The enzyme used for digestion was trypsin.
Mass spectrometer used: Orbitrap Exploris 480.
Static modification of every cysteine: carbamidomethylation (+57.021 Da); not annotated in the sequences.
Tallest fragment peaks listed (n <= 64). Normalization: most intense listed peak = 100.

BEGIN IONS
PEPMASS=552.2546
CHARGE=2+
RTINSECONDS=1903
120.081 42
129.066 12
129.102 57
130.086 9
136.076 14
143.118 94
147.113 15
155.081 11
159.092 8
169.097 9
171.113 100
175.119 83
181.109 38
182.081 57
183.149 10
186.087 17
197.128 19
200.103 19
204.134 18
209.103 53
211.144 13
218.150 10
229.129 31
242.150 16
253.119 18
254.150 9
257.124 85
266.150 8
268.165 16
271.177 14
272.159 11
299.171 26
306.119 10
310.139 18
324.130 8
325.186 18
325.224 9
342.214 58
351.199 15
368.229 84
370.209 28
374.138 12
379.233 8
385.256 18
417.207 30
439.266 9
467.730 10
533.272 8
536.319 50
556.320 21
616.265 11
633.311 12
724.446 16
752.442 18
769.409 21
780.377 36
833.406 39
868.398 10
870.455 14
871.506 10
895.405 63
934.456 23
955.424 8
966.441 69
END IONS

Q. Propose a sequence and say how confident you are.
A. HADFWNSAR (confidence 0.99)

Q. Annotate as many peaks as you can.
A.
- 175.12: y1
- 633.31: y5
- 780.38: y6
- 895.41: y7
- 966.44: y8
- 209.10: b2
- 324.13: b3
- 229.13: y2-NH3
- 306.12: b3-H2O
- 181.11: a2
- 120.08: imm(F)
- 159.09: imm(W)